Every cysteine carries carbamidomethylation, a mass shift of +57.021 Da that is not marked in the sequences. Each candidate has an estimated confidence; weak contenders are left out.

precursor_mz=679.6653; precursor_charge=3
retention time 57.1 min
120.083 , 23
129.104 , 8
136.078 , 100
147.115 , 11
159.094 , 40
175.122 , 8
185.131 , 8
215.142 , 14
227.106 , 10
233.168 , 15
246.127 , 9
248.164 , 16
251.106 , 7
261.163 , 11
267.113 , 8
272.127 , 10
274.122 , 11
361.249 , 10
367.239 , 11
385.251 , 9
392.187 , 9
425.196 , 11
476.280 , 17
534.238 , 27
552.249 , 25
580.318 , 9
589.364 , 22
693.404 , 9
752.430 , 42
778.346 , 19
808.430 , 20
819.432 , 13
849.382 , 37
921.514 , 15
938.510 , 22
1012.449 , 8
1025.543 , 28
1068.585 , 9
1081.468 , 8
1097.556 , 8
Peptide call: EHGLDPEAYSWYLDITK
Match confidence: confident
Molecular formula: C94H133N21O30
Theoretical neutral mass: 2035.9527 Da
Error: +10.5 ppm
Stretches of unproven order: E1-H2, G3-D5, P6-E7
Assigned peaks: Imm-Y (136.078), y6 (752.430), Imm-W (159.094), b8 (849.382), y8 (1025.543), b5-H2O (534.238), b5 (552.249), y7 (938.510), y5 (589.364), b7 (778.346), y4 (476.280), y2 (248.164), IT internal (215.142), b8++ (425.196), y1 (147.115), SW internal (274.122), y3 (361.249), PE internal (227.106), SW-CO internal (246.127), YLD internal (392.187), b9 (1012.449), b10-H2O (1081.468), y1-H2O (129.104), b2 (267.113), YS internal (251.106)
Probable second peptide in the scan: TSTFLDIYIER [z=2] - y1 (175.122), y4 (580.318), y5 (693.404), y6 (808.430), y7 (921.514), y8 (1068.585)

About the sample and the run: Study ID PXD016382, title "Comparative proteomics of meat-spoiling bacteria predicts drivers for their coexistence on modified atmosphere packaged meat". Cleavage enzyme: trypsin. Data were collected with HCD fragmentation on Q Exactive HF-X.